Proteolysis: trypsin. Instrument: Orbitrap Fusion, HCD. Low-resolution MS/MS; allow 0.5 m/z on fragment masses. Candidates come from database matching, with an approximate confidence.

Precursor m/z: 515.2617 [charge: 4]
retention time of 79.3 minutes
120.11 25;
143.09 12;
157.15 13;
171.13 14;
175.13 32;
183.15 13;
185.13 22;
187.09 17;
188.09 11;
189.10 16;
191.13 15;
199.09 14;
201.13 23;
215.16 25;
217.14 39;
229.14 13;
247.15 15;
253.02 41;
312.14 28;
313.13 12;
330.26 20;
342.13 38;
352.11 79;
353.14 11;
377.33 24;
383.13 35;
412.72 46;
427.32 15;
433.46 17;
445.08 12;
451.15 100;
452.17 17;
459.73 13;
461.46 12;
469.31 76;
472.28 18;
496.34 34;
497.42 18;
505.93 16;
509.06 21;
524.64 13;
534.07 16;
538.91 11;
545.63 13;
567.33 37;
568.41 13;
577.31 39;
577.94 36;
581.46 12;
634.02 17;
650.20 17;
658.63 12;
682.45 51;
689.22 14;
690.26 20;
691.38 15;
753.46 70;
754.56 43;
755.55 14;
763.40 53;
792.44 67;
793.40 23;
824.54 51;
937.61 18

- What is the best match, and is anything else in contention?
  DHVVPEDISELAADALAHR
Confidence: very high

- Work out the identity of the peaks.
  175.13 [y_1], 312.14 [y_2], 383.13 [y_3], 496.34 [y_4], 567.33 [y_5], 682.45 [y_6], 753.46 [y_7], 377.33 [y_7^2+], 824.54 [y_8], 412.72 [y_8^2+], 937.61 [y_9], 469.31 [y_9^2+], 534.07 [y_10^2+], 577.31 [y_11^2+], 634.02 [y_12^2+], 253.02 [b_2], 352.11 [b_3], 451.15 [b_4], 792.44 [b_7], 689.22 [b_13^2+], 353.14 [b_3 M+1], 452.17 [b_4 M+1], 568.41 [y_5 M+1], 754.56 [y_7 M+1], 793.40 [b_7 M+1]

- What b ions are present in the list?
  b2, b3, b4, b7 and b13.